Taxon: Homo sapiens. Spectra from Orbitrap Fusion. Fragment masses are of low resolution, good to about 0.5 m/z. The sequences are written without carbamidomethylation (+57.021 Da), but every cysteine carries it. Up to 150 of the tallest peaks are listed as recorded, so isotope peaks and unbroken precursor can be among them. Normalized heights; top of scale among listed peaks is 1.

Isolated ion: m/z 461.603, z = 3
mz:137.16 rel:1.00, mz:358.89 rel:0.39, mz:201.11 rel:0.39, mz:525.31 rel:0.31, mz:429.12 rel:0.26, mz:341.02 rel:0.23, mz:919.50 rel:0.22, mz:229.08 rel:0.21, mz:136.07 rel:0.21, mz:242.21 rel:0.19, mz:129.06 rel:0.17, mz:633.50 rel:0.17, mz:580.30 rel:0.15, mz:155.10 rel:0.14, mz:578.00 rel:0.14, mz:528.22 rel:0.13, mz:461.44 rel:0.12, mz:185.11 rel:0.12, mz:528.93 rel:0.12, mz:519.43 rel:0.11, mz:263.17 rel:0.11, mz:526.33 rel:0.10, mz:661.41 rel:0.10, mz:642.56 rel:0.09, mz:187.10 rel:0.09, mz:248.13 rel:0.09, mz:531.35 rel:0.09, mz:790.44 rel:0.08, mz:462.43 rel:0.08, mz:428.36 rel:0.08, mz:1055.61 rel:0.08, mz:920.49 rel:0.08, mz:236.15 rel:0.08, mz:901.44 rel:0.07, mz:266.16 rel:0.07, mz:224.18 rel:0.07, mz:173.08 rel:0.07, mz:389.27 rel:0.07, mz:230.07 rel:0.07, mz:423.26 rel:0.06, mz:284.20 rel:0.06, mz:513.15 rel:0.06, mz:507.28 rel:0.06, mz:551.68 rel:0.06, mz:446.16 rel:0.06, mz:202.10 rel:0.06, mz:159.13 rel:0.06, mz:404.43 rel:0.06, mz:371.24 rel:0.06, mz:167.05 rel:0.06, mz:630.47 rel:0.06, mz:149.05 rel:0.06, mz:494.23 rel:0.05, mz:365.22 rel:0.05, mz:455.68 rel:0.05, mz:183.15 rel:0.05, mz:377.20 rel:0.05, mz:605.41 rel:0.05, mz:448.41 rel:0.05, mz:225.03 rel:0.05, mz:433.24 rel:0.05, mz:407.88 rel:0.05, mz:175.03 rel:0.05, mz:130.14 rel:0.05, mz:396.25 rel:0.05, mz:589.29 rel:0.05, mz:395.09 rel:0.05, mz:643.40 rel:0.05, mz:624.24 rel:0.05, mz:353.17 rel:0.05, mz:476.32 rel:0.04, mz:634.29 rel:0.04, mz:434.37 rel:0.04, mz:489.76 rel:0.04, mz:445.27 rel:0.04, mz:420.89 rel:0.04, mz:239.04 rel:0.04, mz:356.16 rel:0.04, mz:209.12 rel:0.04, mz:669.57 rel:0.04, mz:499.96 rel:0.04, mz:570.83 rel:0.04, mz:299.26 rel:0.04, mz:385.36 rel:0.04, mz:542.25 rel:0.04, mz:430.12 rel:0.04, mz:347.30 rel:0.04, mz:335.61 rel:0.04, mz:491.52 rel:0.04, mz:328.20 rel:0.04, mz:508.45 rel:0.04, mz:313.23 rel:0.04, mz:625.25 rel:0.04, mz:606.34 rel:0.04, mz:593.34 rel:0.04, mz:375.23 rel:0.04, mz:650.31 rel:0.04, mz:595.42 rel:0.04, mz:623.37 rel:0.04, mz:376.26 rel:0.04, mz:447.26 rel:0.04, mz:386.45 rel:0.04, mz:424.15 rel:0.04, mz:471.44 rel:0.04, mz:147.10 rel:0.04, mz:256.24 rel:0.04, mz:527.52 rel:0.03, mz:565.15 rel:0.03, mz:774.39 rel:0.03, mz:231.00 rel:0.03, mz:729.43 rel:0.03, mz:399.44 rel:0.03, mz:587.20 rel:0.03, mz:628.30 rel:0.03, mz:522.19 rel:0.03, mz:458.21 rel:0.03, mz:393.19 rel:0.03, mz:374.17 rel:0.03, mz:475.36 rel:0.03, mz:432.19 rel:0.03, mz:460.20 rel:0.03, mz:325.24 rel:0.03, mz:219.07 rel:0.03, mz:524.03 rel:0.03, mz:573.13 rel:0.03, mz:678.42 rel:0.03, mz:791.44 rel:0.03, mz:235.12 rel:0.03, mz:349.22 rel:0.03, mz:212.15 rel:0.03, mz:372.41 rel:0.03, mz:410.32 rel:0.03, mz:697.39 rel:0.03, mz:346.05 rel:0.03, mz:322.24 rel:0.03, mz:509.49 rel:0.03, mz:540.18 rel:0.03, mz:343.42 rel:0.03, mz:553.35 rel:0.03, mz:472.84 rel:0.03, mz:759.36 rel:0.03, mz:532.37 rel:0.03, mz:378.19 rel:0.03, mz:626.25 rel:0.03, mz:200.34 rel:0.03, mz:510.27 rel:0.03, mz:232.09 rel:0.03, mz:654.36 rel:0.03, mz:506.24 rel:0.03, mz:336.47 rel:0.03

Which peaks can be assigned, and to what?
y(1) +K[Label:13C(6)15N(2)] = 155.10; y(2) +S = 242.21; y(5) +PSV = 525.31; y(5)++ = 263.17; y(6) +K[Label:13C(6)15N(2)] = 661.41; y(7) +E = 790.44; y(8) +E = 919.50; y(9) +K[Label:13C(6)15N(2)] = 1055.61; y(9)++ = 528.22; y(10)++ +V = 578.00; y(11)++ +E = 642.56; b(2) +VE = 229.08; b(3) +V = 328.20; b(5) +K[Label:13C(6)15N(2)]E = 593.34; y(1)-H2O = 137.16; y(9)-H2O++ = 519.43; y(11)-H2O++ = 633.50; a(2) = 201.11; y(5) 13C = 526.33; y(7) 13C = 791.44; y(8) 13C = 920.49

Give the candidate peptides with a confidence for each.
VEVK[Label:13C(6)15N(2)]EEK[Label:13C(6)15N(2)]PSVSK[Label:13C(6)15N(2)]
Assignment confidence: high